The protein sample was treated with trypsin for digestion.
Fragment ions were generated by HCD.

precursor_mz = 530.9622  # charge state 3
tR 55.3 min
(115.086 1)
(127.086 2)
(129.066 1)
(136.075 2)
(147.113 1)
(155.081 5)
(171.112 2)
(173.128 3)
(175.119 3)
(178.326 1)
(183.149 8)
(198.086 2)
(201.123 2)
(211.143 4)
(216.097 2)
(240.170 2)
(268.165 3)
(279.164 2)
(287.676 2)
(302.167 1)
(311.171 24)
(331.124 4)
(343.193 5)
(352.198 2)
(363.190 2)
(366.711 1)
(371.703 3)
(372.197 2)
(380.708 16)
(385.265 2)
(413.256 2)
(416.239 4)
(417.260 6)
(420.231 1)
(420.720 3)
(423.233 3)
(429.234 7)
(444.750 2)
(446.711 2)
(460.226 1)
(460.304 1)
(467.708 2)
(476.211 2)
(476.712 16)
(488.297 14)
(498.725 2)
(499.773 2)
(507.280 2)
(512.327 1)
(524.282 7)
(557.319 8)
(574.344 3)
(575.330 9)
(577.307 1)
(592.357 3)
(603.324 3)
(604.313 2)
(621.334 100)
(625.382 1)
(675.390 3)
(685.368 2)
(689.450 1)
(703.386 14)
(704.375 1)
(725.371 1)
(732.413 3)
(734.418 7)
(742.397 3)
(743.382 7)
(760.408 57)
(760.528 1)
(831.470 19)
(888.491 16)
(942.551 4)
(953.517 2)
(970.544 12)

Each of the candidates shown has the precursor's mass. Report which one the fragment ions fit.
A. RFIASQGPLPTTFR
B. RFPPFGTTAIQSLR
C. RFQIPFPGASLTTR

Answer: A
Counting the matched b and y ions gives 19 for A, 1 for B and 1 for C.

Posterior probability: 0.99
Peak annotations:
127.09 → int GP-CO
155.08 → int GP
175.12 → y1+
183.15 → int PL-CO
198.09 → int SQ-H2O
211.14 → int PL
216.10 → int SQ
268.17 → int GPL
279.16 → b5-H2O++
302.17 → y5-H2O++
311.17 → y5++
343.19 → b6-H2O++
352.20 → b6++
371.70 → b7-H2O++
372.20 → b7-NH3++
380.71 → b7++
416.24 → y7++
417.26 → b3+
420.23 → b8-H2O++
420.72 → b8-NH3++
423.23 → y3+
429.23 → b8++
444.75 → y8++
460.30 → a4+
488.30 → b4+
499.77 → y9-H2O++
524.28 → y4+
557.32 → b5-H2O+
575.33 → b5+
603.32 → y5-H2O+
604.31 → y5-NH3+
621.33 → y5+
675.39 → a6+
703.39 → b6+
732.41 → a7+
734.42 → y6+
742.40 → b7-H2O+
743.38 → b7-NH3+
760.41 → b7+
831.47 → y7+
888.49 → y8+
942.55 → a9+
953.52 → b9-NH3+
970.54 → b9+